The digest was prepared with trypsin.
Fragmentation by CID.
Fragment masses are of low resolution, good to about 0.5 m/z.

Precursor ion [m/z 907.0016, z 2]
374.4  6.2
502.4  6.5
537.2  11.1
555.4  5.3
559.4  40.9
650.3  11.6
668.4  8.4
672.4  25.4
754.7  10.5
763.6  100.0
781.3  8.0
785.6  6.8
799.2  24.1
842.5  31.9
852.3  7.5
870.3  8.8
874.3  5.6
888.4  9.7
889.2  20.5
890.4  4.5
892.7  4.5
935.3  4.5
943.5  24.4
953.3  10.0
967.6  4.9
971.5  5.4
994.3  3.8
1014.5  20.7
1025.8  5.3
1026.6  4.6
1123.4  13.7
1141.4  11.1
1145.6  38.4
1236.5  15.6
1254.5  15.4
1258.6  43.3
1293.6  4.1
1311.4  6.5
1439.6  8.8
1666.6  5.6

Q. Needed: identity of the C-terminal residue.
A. Lysine, symbol K.

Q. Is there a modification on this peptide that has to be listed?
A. No, none.

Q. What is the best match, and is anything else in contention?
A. ESAPGIIMATGIIGQNLK
Chance of being right: 0.99
Not ruled out: none

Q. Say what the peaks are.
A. y4 502.4; y5 559.4; y6 672.4; y7 785.6; y8 842.5; y9 943.5; y10 1014.5; y11 1145.6; y12 1258.6; y15 2+ 763.6; b6 555.4; b7 668.4; b9 870.3; b10 971.5; b12 1141.4; b13 1254.5; b14 1311.4; b15 1439.6; b6-H2O 537.2; b7-H2O 650.3; b8-H2O 781.3; b9-H2O 852.3; b10-H2O 953.3; b12-H2O 1123.4; b13-H2O 1236.5; b14-H2O 1293.6; b8 or y16 2+ 799.2